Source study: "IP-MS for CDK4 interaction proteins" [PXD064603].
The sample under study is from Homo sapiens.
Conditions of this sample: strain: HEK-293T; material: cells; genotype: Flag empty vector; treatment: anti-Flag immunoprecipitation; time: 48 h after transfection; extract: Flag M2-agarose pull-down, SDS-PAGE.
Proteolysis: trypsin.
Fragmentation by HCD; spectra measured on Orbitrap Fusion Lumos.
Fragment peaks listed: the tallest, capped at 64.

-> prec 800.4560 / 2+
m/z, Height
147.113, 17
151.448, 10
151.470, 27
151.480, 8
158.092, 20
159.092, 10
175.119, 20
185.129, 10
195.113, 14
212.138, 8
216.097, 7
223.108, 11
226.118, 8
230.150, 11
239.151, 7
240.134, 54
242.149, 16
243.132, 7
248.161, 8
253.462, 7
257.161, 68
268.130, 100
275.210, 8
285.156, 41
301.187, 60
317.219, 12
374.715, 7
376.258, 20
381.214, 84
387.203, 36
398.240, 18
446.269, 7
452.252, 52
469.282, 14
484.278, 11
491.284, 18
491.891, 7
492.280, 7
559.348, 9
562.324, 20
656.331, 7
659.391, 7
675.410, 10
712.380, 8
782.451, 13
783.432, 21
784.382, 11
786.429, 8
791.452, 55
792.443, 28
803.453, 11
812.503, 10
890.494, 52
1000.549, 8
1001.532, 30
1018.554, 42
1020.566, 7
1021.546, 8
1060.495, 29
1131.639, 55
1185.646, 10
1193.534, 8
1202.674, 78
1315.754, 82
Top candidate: [+57.0215]-QVLALQSQLADTKK
Reliability: favoured
Measured neutral mass: 1598.897 Da
Ions assigned:
y1 +K	147.113
y2 +K	275.210
y3 +T	376.258
y4 +D	491.284
y5 +A	562.324
y6 +L	675.410
y7 +Q	803.453
y8 +S	890.494
y9 +Q	1018.554
y10 +L	1131.639
y11 +A	1202.674
y12 +L	1315.754
b2 +[+57.0215]-QV	285.156
b3 +L	398.240
b4 +A	469.282
y7-NH3	786.429
y9-H2O	1000.549
y9-NH3	1001.532
y11-NH3	1185.646
b2-NH3	268.130
b3-NH3	381.214
b4-NH3	452.252
a1	158.092
a2	257.161
precursor-H2O^2+	791.452
int LA	185.129
int TK-H2O	212.138
int QS	216.097
int TK	230.150
int LQ	242.149